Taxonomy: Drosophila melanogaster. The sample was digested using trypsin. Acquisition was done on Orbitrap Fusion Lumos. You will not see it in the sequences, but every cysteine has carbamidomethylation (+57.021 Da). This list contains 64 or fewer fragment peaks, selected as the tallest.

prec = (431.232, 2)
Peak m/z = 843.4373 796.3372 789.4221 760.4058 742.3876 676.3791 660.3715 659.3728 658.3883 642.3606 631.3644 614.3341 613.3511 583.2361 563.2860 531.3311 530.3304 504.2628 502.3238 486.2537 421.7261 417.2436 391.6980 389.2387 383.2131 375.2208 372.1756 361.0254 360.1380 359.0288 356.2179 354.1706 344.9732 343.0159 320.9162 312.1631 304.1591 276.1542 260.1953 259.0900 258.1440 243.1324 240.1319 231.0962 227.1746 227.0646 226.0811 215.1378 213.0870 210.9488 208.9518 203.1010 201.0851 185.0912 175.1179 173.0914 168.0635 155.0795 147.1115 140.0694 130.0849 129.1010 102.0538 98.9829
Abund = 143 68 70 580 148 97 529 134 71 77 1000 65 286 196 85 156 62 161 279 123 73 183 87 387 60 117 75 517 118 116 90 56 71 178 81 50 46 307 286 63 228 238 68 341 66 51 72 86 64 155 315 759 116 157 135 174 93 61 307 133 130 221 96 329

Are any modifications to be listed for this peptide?
Modifications to report: none.

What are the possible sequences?
TEELLEK
P(correct): 99%

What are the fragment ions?
imm E at 102.0538, y1-H2O at 129.1010, y1-NH3 at 130.0849, y1 at 147.1115, a2 at 203.1010, b2-H2O at 213.0870, int(EL-CO) at 215.1378, int(LL) at 227.1746, b2 at 231.0962, int(EL) at 243.1324, y2-H2O at 258.1440, int(EE) at 259.0900, y2 at 276.1542, int(ELL) at 356.2179, b3 at 360.1380, int(EEL) at 372.1756, y3 at 389.2387, y4 at 502.3238, y5-H2O at 613.3511, y5-NH3 at 614.3341, y5 at 631.3644, y6-H2O at 742.3876, y6 at 760.4058